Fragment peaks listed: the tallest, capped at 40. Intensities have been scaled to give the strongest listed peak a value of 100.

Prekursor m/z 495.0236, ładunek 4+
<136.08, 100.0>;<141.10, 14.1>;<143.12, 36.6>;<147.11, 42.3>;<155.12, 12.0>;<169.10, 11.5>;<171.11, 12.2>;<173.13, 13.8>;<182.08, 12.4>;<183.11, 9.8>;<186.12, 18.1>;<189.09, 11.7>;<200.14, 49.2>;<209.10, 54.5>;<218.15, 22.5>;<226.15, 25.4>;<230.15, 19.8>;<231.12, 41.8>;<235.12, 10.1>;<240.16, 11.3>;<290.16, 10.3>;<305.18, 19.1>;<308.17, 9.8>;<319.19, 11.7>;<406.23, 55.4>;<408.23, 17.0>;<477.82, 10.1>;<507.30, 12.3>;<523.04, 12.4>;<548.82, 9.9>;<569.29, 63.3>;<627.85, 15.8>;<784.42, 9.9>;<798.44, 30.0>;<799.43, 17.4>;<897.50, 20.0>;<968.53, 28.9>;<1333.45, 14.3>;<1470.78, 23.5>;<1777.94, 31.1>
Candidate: AKHAVSEGTKAVTKYTSAK
ID confidence: 99%
Precursor error: -1.9 ppm | Bonds covered: 13 of 18 | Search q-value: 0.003 | Residues whose order the peaks leave open: A1-K2, H3-A4, S6-E7, G8-T9, T13-K14
Annotated peaks: 147.11 is y1, 218.15 is y2, 305.18 is y3, 406.23 is y4, 569.29 is y5, 798.44 is y7, 897.50 is y8, 968.53 is y9, 548.82 is y10²⁺, 627.85 is y12²⁺, 1470.78 is y14, 1777.94 is y17, 200.14 is b2, 408.23 is b4, 507.30 is b5, 183.11 is b2-NH3, 319.19 is b3-H2O, 143.12 is int AV-CO, 171.11 is int AV, 189.09 is int TS, 209.10 is int HA, 230.15 is int TK, 308.17 is int HAV, 136.08 is imm(Y)

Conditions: The sample material stems from Homo sapiens. Conditions of this sample: material: leukemic blasts; clinical group: acute myeloid leukemia; extract: MHC class I peptides. Enzyme: none (no digestion step). Instrument of acquisition: Q Exactive HF.